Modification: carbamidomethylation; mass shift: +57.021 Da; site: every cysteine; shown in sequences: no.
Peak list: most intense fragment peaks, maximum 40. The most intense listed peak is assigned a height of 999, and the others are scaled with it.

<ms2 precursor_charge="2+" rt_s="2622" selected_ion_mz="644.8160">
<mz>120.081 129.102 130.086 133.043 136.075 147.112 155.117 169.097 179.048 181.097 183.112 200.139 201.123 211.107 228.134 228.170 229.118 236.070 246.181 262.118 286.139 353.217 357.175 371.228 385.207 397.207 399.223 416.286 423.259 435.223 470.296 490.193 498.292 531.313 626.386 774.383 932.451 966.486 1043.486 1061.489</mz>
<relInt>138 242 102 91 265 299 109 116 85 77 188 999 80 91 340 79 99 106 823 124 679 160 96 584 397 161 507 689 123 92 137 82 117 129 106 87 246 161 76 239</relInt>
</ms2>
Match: NLEGTGYMYIK (0.99)
Modified residues: none
Monoisotopic mass: 1287.6169 Da
Error: +0.4 ppm
Matched intensity: 34%
Backbone bonds with an ion: 5 of 10
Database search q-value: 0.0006
Measured neutral mass: 1287.617 Da
Residues the ladder does not order: N1-L2, G4-T5, G6-M8, Y9-I10
Marked peaks: a2+ (200.139), b2+ (228.134), y1+ (147.112), immonium Y (136.075), y8+ (932.451), y1-H2O+ (129.102), y9+ (1061.489), y3+ (423.259), y1-NH3+ (130.086), b3+ (357.175), b2-NH3+ (211.107), y6+ (774.383), y9-H2O+ (1043.486)

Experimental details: Derived from Actinia fragacea. Recorded for this sample: extract: SDT buffer protein extract, trypsin digest. Proteolysis: trypsin. The mass spectrometer used for acquisition was Q Exactive HF.